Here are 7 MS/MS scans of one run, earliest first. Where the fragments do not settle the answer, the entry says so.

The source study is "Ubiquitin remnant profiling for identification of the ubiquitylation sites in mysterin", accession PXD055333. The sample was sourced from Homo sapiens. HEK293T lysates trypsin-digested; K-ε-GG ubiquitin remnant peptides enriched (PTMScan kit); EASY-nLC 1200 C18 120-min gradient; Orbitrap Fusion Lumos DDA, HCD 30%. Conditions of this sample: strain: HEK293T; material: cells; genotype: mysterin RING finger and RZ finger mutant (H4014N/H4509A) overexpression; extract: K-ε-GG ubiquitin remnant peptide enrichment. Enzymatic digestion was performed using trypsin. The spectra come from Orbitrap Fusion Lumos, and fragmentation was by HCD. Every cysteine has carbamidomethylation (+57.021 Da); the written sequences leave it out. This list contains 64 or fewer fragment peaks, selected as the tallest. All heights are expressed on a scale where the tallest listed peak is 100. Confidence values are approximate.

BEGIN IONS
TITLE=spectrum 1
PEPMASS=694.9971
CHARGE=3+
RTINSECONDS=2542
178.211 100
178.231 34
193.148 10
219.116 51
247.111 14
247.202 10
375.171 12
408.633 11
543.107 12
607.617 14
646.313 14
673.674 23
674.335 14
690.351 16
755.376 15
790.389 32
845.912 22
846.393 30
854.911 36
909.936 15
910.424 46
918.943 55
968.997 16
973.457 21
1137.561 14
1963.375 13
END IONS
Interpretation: M(ox)VQEAEK(gg)YKAEDEVQR [good]; else M(ox)VQEAEKYK(gg)AEDEVQR [speculative]
The fragments leave the site open.
Calculated mass: 2081.9688 Da
Protein match: Heat shock 70 kDa protein 1A (HSPA1A, P0DMV8)
Measured neutral mass: 2081.969 Da
Order not fixed by the main ion series: M1-V2, A5-E6, Y8-K9, A10-E11, D12-R16
What each peak is (first sequence): 219.12: a2, 247.11: b2, 375.17: b3, 646.31: y5, 690.35: y10^2, 790.39: y12^2, 845.91: y13-18^2, 846.39: y7, 854.91: y13^2, 909.94: y14-18^2, 910.42: y14-17^2, 918.94: y14^2, 1137.56: y9

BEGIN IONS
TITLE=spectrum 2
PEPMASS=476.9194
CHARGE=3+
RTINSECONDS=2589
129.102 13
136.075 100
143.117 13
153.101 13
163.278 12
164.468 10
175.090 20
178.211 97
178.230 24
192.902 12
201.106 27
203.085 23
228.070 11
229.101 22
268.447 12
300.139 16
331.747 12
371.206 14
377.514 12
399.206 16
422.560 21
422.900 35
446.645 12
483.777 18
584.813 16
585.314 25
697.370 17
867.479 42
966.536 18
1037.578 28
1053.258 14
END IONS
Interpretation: YPMAVGLNK(gg)GHK [good]
Calculated mass: 1427.7344 Da
Protein match: Large ribosomal subunit protein eL36 (RPL36, Q9Y3U8)
Measured neutral mass: 1427.736 Da
Order not fixed by the main ion series: G6-L7, N8-K12
What each peak is: 129.10: y1-18, 136.08: imm Y, 399.21: internal PMAV, 422.56: y11^3, 483.78: y8^2, 584.81: y10^2, 697.37: y5, 867.48: y7, 966.54: y8, 1037.58: y9

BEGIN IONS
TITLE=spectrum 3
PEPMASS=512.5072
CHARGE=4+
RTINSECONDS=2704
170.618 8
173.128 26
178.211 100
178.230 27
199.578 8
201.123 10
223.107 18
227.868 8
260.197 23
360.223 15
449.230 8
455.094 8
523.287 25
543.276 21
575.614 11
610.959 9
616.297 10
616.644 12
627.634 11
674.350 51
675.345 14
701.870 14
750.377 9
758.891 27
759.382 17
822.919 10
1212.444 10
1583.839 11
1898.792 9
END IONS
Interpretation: LSSDQNDK(gg)AASAAREELK [good]
Calculated mass: 2045.9978 Da
Protein match: Lamin-B2 (LMNB2, Q03252)
Measured neutral mass: 2046.000 Da
Order not fixed by the main ion series: L1-S2, S3-D4, D7-K8, A9-E16, L17-K18
What each peak is: 173.13: a2, 201.12: b2, 260.20: y2, 523.29: y10^2, 616.30: y16^3, 701.87: y12^2, 750.38: y13-17^2, 758.89: y13^2, 822.92: y14^2

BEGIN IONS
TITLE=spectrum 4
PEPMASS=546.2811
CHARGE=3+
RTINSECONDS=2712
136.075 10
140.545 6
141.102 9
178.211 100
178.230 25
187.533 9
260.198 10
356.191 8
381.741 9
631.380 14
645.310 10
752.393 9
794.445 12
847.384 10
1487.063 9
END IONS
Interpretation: QGDTQAK(gg)YAVNSIK [tentative]
Measured neutral mass: 1635.821 Da
What each peak is: 136.08: imm Y, 260.20: y2, 631.38: y6, 794.45: y7

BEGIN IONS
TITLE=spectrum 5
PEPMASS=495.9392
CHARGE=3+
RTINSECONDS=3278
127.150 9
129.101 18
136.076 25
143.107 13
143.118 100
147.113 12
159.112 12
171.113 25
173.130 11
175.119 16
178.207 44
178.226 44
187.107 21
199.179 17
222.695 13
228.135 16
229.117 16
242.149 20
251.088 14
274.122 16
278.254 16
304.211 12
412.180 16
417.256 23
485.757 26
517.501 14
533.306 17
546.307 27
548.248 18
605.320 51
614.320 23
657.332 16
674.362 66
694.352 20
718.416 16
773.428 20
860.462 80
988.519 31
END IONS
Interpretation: GILDVQSVQEK(gg)R [firm]
Calculated mass: 1484.7947 Da
Protein match: Small VCP/p97-interacting protein (SVIP, Q8NHG7)
Measured neutral mass: 1484.796 Da
Order not fixed by the main ion series: G1-I2, L3-V5
What each peak is: 143.12: a2, 159.11: internal SV-28, 171.11: b2, 175.12: y1, 187.11: internal SV, 228.14: internal VQ, 229.12: internal LD, 417.26: y2, 485.76: y7-18^2, 546.31: y3, 657.33: y4-17, 674.36: y4, 773.43: y5, 860.46: y6, 988.52: y7

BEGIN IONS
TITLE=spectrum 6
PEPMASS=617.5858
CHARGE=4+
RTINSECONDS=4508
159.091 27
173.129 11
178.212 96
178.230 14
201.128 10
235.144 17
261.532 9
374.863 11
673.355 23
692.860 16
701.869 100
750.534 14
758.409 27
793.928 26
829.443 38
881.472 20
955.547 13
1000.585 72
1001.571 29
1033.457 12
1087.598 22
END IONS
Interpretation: YVASYLLAALGGNSSPSAKDIK(gg)K [tentative]; else YVASYLLAALGGNSSPSAK(gg)DIKK [speculative]; else YVASYLLAALGGNSSPSAKDIKK(gg) [speculative]
The fragments leave the site open.
Protein match: Large ribosomal subunit protein P2 (RPLP2, P05387)
Measured neutral mass: 2466.314 Da
What each peak is (first sequence): 235.14: a2, 673.36: y12^2, 692.86: y13-18^2, 701.87: y13^2, 758.41: y14^2, 793.93: y15^2, 829.44: y16^2, 881.47: b8, 1000.59: y8, 1087.60: y9

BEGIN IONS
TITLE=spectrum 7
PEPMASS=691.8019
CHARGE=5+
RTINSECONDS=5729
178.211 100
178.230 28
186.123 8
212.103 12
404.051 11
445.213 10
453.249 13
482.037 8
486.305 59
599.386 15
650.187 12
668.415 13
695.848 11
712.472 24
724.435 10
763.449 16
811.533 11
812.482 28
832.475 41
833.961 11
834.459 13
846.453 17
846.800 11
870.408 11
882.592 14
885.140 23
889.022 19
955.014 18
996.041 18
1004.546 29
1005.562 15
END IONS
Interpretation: NDEELNKLLGRVTIAQGGVLPNIQAVLLPK(gg)K [good]; else NDEELNKLLGRVTIAQGGVLPNIQAVLLPKK(gg) [speculative]
The fragments leave the site open.
Calculated mass: 3453.9671 Da
Measured neutral mass: 3453.973 Da
Order not fixed by the main ion series: N1-A15, Q16-G18, L20-A25, P29-K31
What each peak is (first sequence): 453.25: internal PNIQ, 486.31: y3, 599.39: y4, 712.47: y5, 811.53: y6, 833.96: b15^2, 834.46: b15^2+i, 955.01: b18^2, 996.04: b19-17^2, 1004.55: b19^2